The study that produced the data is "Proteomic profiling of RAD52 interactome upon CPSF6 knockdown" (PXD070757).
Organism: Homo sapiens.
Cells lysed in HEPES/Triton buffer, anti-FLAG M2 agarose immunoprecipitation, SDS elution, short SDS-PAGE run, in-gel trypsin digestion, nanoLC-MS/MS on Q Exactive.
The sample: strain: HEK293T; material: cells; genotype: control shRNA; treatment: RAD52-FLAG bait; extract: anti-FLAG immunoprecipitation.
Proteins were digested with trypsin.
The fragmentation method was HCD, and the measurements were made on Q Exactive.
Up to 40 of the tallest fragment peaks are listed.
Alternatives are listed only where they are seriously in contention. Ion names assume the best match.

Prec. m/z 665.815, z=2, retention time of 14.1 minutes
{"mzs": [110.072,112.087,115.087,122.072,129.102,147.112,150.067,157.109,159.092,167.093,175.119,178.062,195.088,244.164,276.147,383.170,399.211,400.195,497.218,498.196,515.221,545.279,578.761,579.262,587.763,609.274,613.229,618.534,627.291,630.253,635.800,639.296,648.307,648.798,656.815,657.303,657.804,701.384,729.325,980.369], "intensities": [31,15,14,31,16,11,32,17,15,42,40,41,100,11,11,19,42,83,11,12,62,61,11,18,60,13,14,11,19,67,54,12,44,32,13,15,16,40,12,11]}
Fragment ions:
  175.119 y1
  545.279 y4
  701.384 y5
  587.763 y10^2
  400.195 b4
  515.221 b5
  630.253 b6
  578.761 b10^2
  157.109 y1-H2O
  383.170 b4-NH3
  497.218 b5-H2O
  498.196 b5-NH3
  613.229 b6-NH3
  656.815 precursor-H2O^2
  657.303 precursor-NH3^2
  112.087 imm(R-NH3)
  159.092 imm(W)
  657.804 precursor-NH3^2+i
Candidate: RGADDDRPSWR
ID confidence: secure
Next best: -
Mods: none; Chemical formula: C54H83N21O19; Matched intensity: 48%; Backbone bonds with an ion: 6 of 10; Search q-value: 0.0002; Source protein: Eukaryotic translation initiation factor 3 subunit A (EIF3A, Q14152); Organism: Homo sapiens; Observed mass: 1329.615 Da; Residues whose order the peaks leave open: G2-D4, P8-W10